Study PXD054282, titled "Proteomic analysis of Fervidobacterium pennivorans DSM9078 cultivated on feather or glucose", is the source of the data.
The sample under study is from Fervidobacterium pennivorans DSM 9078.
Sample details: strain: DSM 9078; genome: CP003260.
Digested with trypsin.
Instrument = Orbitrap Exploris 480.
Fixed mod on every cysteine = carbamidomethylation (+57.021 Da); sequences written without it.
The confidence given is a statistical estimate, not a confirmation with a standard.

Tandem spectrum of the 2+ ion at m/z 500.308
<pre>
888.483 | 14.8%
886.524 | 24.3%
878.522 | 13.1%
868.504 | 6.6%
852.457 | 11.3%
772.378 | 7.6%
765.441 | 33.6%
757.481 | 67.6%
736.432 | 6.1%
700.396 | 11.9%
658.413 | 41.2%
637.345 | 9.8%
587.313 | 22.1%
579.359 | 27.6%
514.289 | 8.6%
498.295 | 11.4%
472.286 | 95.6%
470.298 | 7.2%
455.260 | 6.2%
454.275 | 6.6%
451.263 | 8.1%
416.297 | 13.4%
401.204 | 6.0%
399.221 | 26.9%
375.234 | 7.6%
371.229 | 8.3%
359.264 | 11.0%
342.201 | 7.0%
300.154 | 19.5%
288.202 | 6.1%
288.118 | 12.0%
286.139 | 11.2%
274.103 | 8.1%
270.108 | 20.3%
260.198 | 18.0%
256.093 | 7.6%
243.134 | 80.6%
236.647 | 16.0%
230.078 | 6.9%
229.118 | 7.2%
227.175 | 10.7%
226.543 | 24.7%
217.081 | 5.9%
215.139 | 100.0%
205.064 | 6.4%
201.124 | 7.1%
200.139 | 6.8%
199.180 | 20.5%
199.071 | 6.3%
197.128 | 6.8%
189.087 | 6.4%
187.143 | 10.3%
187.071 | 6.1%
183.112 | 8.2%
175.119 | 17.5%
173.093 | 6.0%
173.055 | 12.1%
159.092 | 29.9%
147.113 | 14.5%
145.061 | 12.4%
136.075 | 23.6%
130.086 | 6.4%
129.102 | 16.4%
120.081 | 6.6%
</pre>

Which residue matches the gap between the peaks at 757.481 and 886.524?
That is a gap of 129.043, so it matches glutamate (E) (residue mass 129.043).

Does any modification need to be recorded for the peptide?
No modifications to list.

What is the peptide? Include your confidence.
{"LEVGELVLK": "99%"}

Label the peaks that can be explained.
147.11 is y1 +K; 260.20 is y2 +L; 359.26 is y3 +V; 658.41 is y6 +GEL; 757.48 is y7 +V; 886.52 is y8 +E; 243.13 is b2 +LE; 342.20 is b3 +V; 399.22 is b4 +G; 129.10 is y1-H2O; 130.09 is y1-NH3; 868.50 is y8-H2O; 215.14 is a2; 371.23 is a4; 286.14 is internal-EVG; 300.15 is internal-GEL
Likely co-fragmented peptide: DGGM[+15.9949]EIIWYLRK/3 at m/z 499.59, with 173.06 is b2; 230.08 is b3; 416.30 is y3; 579.36 is y4; 765.44 is y5; 878.52 is y6